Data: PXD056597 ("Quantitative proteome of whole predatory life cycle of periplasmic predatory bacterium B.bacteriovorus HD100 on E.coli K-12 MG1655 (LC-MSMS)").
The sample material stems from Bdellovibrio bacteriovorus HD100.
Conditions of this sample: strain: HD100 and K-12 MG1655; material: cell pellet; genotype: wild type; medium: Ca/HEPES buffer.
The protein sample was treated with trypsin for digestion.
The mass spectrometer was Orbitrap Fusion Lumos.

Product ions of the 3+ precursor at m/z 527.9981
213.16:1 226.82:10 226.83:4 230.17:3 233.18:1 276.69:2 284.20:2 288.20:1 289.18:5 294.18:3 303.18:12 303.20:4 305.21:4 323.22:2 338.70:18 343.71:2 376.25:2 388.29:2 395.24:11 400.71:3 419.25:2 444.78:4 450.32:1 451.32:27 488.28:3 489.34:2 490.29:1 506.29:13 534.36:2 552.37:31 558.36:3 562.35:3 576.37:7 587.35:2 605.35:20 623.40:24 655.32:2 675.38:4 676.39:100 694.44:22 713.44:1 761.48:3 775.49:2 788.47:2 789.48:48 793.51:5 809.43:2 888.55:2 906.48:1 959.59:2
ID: (tmtpro)-NSVAIVAATK(tmtpro), probability 0.99
Mods: a TMTpro tag on the N-terminus and a TMTpro tag on K10
Elemental formula: C58[13C]14H126N14[15N]4O20
Precursor error: -1.4 ppm
Bond coverage: 9 of 9
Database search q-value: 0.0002
Precursor neutral mass: 1580.972 Da
What each peak is: 451.32 y1; 552.37 y2; 276.69 y2^2; 623.40 y3; 694.44 y4; 793.51 y5; 419.25 b1; 506.29 b2; 605.35 b3; 676.39 b4; 789.48 b5; 888.55 b6; 959.59 b7; 534.36 y2-H2O; 303.20 y3-H2O^2; 488.28 b2-H2O; 587.35 b3-H2O; 761.48 a5; 213.16 int(IV); 284.20 int(VAI); 305.21 intact tag